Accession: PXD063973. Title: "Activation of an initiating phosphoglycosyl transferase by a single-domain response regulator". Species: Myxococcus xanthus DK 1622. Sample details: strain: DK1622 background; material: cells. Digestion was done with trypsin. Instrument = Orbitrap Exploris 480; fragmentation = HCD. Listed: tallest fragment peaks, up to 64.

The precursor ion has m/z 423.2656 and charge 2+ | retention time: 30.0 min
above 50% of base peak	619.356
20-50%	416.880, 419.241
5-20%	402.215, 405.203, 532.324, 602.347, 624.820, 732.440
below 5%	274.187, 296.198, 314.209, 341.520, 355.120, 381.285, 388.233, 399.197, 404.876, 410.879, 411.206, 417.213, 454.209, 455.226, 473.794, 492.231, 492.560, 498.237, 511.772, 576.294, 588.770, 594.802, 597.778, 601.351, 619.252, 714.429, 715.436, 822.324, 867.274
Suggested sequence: LLSLPFR
Confidence: near certain
Mods: none | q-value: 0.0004 | Protein match: ATPase, AAA family (MXAN_6477, Q1CYC4) | Position in protein: 53-59 | Organism: Myxococcus xanthus
Peaks accounted for:
* 296.20 = b(3)-H2O
* 314.21 = b(3)
* 402.22 = y(3)-NH3
* 419.24 = y(3)
* 532.32 = y(4)
* 601.35 = y(5)-H2O
* 619.36 = y(5)
* 714.43 = y(6)-H2O
* 732.44 = y(6)